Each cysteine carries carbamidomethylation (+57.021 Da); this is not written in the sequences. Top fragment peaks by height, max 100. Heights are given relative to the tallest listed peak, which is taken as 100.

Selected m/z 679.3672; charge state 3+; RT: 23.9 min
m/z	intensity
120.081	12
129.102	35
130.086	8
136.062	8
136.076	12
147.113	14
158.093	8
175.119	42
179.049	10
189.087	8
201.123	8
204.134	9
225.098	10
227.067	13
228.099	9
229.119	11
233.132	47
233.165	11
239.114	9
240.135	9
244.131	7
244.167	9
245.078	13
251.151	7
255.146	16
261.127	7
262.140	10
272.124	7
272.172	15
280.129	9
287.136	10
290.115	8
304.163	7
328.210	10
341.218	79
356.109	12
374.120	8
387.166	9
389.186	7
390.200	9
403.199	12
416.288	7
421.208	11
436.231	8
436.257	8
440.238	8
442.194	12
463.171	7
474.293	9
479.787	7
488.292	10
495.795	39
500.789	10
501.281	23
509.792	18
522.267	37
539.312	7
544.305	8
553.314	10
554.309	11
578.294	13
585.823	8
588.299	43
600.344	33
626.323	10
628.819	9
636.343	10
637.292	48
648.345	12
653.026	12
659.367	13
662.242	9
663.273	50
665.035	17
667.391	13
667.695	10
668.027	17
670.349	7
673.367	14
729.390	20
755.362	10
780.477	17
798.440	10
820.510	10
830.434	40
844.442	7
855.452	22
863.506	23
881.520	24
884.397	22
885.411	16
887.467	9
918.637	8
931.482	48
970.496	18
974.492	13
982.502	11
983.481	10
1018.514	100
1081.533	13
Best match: (carb)-KRPELLTHSTTEVTQPR
Estimated confidence: near certain, 98%
Modified residues: carbamylation on the N-terminus
Mass error: -0.6 ppm
Bond coverage: 13 of 16
Measured neutral mass: 2035.080 Da
Identified fragments:
* 158.093 = y_1-NH3
* 175.119 = y_1
* 255.146 = y_2-NH3
* 272.172 = y_2
* 328.210 = b_2
* 500.789 = b_8-H2O(2+)
* 501.281 = y_4
* 509.792 = b_8(2+)
* 544.305 = b_9-H2O(2+)
* 553.314 = b_9(2+)
* 554.309 = b_4
* 578.294 = y_10(2+)
* 600.344 = y_5
* 628.819 = y_11(2+)
* 667.391 = b_5
* 673.367 = prec-H2O(3+)
* 729.390 = y_6
* 780.477 = b_6
* 830.434 = y_7
* 863.506 = b_7-H2O
* 881.520 = b_7
* 931.482 = y_8
* 1018.514 = y_9

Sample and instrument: The sample comes from Homo sapiens. Recorded for this sample: clinical group: histologically normal; time: adult; material: monocytes; extract: basic reversed-phase peptide fractionation; method: basic reversed-phase fractionation, LTQ Orbitrap Elite; fraction: 04. Ion dissociation was performed by HCD.